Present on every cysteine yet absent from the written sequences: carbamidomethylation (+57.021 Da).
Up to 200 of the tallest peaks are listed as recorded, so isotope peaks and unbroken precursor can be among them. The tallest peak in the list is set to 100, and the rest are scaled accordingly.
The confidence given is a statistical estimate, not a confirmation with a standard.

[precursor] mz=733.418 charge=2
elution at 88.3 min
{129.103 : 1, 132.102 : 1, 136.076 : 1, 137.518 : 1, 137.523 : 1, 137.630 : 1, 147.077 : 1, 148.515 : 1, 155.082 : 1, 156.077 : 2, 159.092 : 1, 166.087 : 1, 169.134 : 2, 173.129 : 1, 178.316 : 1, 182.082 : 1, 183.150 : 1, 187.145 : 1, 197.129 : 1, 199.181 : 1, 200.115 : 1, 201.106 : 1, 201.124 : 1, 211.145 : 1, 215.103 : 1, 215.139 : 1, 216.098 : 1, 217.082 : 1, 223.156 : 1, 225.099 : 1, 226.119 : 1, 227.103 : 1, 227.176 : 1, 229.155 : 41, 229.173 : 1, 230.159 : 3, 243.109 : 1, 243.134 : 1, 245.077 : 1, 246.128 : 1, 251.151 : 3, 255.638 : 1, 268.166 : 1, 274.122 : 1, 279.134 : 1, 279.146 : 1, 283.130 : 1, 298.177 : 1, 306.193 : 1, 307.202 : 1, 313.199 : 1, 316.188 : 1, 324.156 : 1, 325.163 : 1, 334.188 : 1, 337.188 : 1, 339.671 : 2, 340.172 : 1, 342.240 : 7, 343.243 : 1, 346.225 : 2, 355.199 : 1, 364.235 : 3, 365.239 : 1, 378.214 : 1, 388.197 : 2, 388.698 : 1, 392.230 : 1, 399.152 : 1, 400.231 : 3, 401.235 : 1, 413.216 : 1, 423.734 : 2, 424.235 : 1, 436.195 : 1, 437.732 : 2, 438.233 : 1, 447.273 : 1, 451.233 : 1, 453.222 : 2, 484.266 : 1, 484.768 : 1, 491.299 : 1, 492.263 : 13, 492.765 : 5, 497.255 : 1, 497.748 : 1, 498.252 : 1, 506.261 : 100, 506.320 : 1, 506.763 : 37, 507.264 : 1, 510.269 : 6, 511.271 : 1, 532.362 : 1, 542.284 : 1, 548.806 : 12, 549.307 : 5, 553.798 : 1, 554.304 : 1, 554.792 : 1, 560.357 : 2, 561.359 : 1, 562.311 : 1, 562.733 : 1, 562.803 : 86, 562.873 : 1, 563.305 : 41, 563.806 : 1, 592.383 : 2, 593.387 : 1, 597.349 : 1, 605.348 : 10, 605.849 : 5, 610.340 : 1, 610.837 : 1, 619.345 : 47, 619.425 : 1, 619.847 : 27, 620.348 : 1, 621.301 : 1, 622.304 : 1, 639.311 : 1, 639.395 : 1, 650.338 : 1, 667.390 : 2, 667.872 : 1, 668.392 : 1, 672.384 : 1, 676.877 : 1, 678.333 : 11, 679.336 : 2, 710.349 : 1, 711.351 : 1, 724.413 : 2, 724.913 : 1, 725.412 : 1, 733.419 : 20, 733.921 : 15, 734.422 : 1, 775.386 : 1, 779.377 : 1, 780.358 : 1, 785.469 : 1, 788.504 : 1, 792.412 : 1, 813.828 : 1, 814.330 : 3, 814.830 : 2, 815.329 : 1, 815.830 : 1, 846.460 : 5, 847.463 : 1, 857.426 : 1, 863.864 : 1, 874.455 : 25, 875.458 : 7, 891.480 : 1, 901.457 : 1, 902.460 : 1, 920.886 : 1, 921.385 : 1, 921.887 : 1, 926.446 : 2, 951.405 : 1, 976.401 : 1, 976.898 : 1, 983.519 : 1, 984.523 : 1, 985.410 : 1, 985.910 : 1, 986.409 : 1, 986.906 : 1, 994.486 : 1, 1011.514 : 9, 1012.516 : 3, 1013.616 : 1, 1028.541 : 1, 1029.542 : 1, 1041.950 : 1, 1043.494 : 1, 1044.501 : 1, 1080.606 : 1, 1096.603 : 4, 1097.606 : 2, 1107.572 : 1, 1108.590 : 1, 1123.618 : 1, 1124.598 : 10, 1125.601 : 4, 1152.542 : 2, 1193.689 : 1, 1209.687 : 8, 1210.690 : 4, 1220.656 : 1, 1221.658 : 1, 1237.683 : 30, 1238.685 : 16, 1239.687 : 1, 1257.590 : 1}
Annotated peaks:
132.10	y1
169.13	int(PV-28)
197.13	int(PV)
199.18	int(LL-28)
211.15	y2-18
223.16	int(HL-28)
226.12	int(QP)
227.18	int(LL)
229.16	y2
230.16	y2 13C
251.15	int(HL)
325.16	b3
334.19	int(PVH)
339.67	b6(2+)
340.17	b6(2+) 13C
342.24	y3
343.24	y3 13C
364.24	int(HLL)
365.24	int(HLL) 13C
388.20	b7(2+)
388.70	b7(2+) 13C
436.20	b4-17
437.73	b8(2+)
438.23	b8(2+) 13C
447.27	int(PVHL)
451.23	int(QPQP)
453.22	b4
497.26	b9-18(2+)
497.75	b9-17(2+)
498.25	b9-17(2+) 13C
506.26	b9(2+)
506.76	b9(2+) 13C
507.26	b9(2+) 13C2
553.80	b10-18(2+)
560.36	int(PVHLL)
561.36	int(PVHLL) 13C
562.80	b10(2+)
563.31	b10(2+) 13C
563.81	b10(2+) 13C2
592.38	y5
593.39	y5 13C
610.34	b11-18(2+)
610.84	b11-18(2+) 13C
619.35	b11(2+)
619.85	b11(2+) 13C
620.35	b11(2+) 13C2
650.34	a6
667.87	b12(2+)
672.38	int(PQPVHL)
678.33	b6
679.34	b6 13C
724.41	p-18(2+)
724.91	p-18(2+) 13C
725.41	p-18(2+) 13C2
733.42	p(2+)
733.92	p(2+) 13C
734.42	p(2+) 13C2
775.39	b7
788.50	y7
846.46	a8
847.46	a8 13C
857.43	b8-17
874.46	b8
875.46	b8 13C
983.52	a9
984.52	a9 13C
994.49	b9-17
1011.51	b9
1012.52	b9 13C
1013.62	y9
1096.60	a10
1097.61	a10 13C
1107.57	b10-17
1124.60	b10
1125.60	b10 13C
1209.69	a11
1210.69	a11 13C
1220.66	b11-17
1221.66	b11-17 13C
1237.68	b11
1238.69	b11 13C
1239.69	b11 13C2
First choice: (pyro)-QGRQPQPVHLLPL (prob. 99%)
PTMs: cyclisation to pyroglutamate on the N-terminus
Protein's organism: Homo sapiens
Order not fixed by the main ion series: Q1-R3, P5-Q6

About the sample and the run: The sample material stems from Homo sapiens. Recorded for this sample: method: Orbitrap Fusion Lumos, chymotrypsin digest, EThcD. Proteolytic enzyme: chymotrypsin. Spectra were acquired by HCD fragmentation.